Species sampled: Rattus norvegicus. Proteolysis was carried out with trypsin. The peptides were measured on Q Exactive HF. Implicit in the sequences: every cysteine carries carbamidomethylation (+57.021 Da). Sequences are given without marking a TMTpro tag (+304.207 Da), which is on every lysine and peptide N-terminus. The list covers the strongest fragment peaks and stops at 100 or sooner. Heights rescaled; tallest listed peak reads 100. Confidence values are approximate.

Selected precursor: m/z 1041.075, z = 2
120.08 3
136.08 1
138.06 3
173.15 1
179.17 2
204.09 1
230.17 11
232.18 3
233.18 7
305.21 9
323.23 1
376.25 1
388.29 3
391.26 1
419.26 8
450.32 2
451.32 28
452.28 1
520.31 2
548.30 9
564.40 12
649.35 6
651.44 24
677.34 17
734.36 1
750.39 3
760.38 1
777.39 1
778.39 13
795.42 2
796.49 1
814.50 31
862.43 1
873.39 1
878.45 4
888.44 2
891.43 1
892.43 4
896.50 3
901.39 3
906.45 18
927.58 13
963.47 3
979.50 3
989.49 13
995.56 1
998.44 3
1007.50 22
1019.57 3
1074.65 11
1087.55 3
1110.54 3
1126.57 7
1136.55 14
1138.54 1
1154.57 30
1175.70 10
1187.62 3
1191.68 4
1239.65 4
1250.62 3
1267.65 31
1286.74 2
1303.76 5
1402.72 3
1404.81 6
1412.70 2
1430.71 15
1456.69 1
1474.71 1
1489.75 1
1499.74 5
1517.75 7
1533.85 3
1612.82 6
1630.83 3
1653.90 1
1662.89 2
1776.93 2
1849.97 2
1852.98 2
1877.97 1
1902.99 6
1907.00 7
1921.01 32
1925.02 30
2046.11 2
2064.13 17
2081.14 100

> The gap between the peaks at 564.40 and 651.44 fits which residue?
For a gap of 87.04, the match is serine (S), with residue mass 87.03.

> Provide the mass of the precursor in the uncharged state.
A neutral mass of 2080.135 Da follows from (m/z − 1.00728) × 2.

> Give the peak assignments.
y1 = 451.32 | y2 = 564.40 | y3 = 651.44 | y4 = 814.50 | y5 = 927.58 | y6 = 1074.65 | y7 = 1175.70 | y8 = 1303.76 | y9 = 1404.81 | y10 = 1533.85 | y11 = 1662.89 | b1 = 419.26 | b2 = 548.30 | b3 = 677.34 | b4 = 778.39 | b5 = 906.45 | b6 = 1007.50 | b7 = 1154.57 | b8 = 1267.65 | b9 = 1430.71 | b10 = 1517.75 | b11 = 1630.83 | y4-H2O = 796.49 | y8-NH3 = 1286.74 | b4-H2O = 760.38 | b5-H2O = 888.44 | b6-H2O = 989.49 | b7-H2O = 1136.55 | b8-NH3 = 1250.62 | b9-H2O = 1412.70 | b10-H2O = 1499.74 | b11-H2O = 1612.82 | a1 = 391.26 | a2 = 520.31 | a3 = 649.35 | a4 = 750.39 | a5 = 878.45 | a6 = 979.50 | a7 = 1126.57 | a8 = 1239.65 | a9 = 1402.72 | a10 = 1489.75 | precursor = 2081.14 | imm(F) = 120.08 | imm(Y) = 136.08 | cleaved tag = 305.21

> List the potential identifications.
NEETQTFIYSLK
Chance of being right: 0.99